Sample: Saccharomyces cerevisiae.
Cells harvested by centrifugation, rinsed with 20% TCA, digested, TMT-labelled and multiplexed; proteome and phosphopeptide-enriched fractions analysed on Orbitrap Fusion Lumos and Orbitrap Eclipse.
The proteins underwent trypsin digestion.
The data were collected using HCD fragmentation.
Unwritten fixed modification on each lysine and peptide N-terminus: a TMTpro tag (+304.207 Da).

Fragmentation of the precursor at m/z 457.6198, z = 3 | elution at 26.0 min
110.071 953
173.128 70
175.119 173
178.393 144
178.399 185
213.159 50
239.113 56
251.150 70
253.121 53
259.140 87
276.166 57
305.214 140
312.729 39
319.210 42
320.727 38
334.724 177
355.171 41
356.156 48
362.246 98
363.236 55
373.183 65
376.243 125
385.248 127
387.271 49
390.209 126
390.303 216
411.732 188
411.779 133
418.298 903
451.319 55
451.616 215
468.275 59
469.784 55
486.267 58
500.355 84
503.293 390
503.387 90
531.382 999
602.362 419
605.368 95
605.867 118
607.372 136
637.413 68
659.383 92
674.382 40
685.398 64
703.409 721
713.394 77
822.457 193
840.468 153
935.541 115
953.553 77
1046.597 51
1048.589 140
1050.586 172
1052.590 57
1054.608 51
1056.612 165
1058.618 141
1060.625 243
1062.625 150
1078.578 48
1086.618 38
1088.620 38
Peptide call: ILHTVLNTR
Probability correct: 0.99
Competing matches: none found
Modifications: only the fixed ones; Backbone bonds with an ion: 8 of 8; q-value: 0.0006; Measured neutral mass: 1369.838 Da; Residues whose order the peaks leave open: none
Fragment matches: imm(H) at 110.071 | y1 at 175.119 | internal-VL at 213.159 | internal-HT at 239.113 | internal-LH at 251.150 | y2-NH3 at 259.140 | y2 at 276.166 | cleaved tag at 305.214 | b3++ at 334.724 | y3-NH3 at 373.183 | b4-H2O++ at 376.243 | b4++ at 385.248 | y3 at 390.209 | a1 at 390.303 | y7-H2O++ at 411.732 | b1 at 418.298 | p-H2O+++ at 451.616 | y8-H2O++ at 468.275 | y4-NH3 at 486.267 | y4 at 503.293 | a2 at 503.387 | b2 at 531.382 | y5 at 602.362 | y6-H2O at 685.398 | y6 at 703.409 | y7-H2O at 822.457 | y7 at 840.468 | y8-H2O at 935.541 | y8 at 953.553